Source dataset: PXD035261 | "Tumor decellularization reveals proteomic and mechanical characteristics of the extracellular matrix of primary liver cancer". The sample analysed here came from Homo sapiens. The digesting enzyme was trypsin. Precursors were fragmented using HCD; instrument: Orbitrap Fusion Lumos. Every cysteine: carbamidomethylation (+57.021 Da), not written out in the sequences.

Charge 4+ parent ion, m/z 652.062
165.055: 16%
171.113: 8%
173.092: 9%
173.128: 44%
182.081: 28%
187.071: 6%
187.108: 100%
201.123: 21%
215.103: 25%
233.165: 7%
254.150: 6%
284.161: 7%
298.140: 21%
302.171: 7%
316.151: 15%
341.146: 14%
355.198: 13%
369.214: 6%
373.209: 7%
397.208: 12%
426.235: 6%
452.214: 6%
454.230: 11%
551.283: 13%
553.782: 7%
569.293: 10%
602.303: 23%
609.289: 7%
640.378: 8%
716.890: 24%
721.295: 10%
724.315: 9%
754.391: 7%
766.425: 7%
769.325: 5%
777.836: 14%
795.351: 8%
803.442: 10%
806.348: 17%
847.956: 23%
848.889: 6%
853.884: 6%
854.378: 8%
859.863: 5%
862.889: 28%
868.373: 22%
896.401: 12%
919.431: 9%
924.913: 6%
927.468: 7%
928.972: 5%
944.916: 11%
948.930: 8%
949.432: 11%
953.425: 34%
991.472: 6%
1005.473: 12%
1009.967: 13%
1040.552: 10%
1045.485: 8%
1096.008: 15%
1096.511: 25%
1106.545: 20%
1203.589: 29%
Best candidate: DVTVTAIGIGDMFHEKHESENLY 0.90
Modifications: none; Elemental formula: C114H173N29O39S; Theoretical neutral mass: 2604.2166 Da; Backbone bonds with an ion: 9 of 22; Taxon: Homo sapiens; Residues the ladder does not order: D1-V2, G10-L22
Marked peaks:
m/z 182.081: y1
m/z 868.373: y14(2+)
m/z 924.913: y15(2+)
m/z 953.425: y16(2+)
m/z 1009.967: y17(2+)
m/z 1045.485: y18(2+)
m/z 1096.008: y19(2+)
m/z 215.103: b2
m/z 316.151: b3
m/z 859.863: y14-NH3(2+)
m/z 944.916: y16-NH3(2+)
m/z 298.140: b3-H2O
m/z 397.208: b4-H2O
m/z 569.293: b6-H2O
m/z 187.108: a2
m/z 284.161: internal TVT-H2O
m/z 302.171: internal TVT
m/z 373.209: internal TVTA
m/z 1096.511: y19(2+) isotope